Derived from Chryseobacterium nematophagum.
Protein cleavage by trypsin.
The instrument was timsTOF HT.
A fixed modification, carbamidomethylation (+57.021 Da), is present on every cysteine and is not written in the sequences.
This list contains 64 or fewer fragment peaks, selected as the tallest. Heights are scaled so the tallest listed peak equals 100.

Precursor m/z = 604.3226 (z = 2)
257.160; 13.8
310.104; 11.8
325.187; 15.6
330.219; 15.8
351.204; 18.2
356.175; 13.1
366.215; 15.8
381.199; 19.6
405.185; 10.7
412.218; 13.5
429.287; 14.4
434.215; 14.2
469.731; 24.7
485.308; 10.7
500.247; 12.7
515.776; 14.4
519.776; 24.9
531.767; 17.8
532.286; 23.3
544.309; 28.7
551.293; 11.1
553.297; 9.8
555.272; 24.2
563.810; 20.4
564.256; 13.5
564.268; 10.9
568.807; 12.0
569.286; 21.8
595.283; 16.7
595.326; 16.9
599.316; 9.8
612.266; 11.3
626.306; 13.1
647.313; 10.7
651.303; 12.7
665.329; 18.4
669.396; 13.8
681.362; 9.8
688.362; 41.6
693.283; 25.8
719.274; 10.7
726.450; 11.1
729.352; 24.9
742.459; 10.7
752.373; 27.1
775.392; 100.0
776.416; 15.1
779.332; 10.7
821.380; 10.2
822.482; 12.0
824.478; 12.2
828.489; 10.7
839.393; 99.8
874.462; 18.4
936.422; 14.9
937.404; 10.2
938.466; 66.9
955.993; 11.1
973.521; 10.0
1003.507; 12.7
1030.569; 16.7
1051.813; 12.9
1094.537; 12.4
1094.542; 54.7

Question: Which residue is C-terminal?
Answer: Lysine, i.e. K.

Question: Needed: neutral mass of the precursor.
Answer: The neutral mass is 1206.631 Da, from (m/z − 1.00728) × 2.

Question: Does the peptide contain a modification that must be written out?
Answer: Yes, the peptide carries oxidation on M9.

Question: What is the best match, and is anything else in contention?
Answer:
- IGVVSSNKM[+15.9949]EK	0.99

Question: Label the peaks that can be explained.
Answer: 405.185 (y3-H2O), 469.731 (y8^2), 551.293 (y4), 595.326 (precursor-H2O^2), 647.313 (y5-H2O), 665.329 (y5), 688.362 (y6-CH4SO), 752.373 (y6), 775.392 (y7-CH4SO), 821.380 (y7-H2O), 839.393 (y7), 874.462 (y8-CH4SO), 938.466 (y8), 1094.542 (y10)

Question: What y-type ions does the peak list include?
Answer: y4, y5, y6, y7, y8 and y10.

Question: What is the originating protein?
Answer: Small ribosomal subunit protein uS17 (rpsQ, A0A3M7LEG0), residues 10 to 20.

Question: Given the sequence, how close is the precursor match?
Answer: The deviation from the calculated m/z of 604.3212 is +2.3 ppm.

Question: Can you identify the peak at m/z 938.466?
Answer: For m/z 938.466, the assignment is y8: the last 8 residues (VSSNKMEK), charge 1+.